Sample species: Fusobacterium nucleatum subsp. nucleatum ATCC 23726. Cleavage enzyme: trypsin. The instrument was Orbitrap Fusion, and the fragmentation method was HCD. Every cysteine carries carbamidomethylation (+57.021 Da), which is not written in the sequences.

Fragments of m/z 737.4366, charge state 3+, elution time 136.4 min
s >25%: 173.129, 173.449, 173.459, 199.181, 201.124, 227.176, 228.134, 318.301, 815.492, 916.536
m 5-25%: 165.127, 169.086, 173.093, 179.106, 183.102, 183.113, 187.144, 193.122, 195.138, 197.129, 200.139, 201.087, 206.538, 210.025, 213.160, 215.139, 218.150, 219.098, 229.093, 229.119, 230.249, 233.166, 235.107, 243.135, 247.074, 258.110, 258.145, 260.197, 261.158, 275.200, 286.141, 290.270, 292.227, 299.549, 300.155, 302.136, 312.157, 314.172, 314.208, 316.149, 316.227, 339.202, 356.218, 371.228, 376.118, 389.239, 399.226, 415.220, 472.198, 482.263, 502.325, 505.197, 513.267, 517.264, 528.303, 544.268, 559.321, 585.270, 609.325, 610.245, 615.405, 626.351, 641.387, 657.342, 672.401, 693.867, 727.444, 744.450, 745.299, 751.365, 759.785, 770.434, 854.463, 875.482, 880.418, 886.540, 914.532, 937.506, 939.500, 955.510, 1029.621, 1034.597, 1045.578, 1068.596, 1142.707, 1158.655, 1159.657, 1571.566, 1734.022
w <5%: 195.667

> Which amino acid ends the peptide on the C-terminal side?
Lysine (K).

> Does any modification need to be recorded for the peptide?
No, there is none to report.

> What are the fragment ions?
200.139 -> a2; 228.134 -> b2; 260.197 -> y2; 286.141 -> internal LDG; 302.136 -> internal TAE; 314.172 -> internal AEI; 356.218 -> internal EIL; 371.228 -> y3-H2O; 389.239 -> y3; 399.226 -> internal LDGL; 415.220 -> internal ITAE; 502.325 -> y4; 513.267 -> b5; 609.325 -> b6-NH3; 615.405 -> y5; 626.351 -> b6; 744.450 -> y6; 815.492 -> y7; 854.463 -> b8; 916.536 -> y8; 937.506 -> b9-H2O; 955.510 -> b9; 1029.621 -> y9; 1068.596 -> b10; 1142.707 -> y10

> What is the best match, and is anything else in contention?
INLDGLLDTILITAEILELK [99%]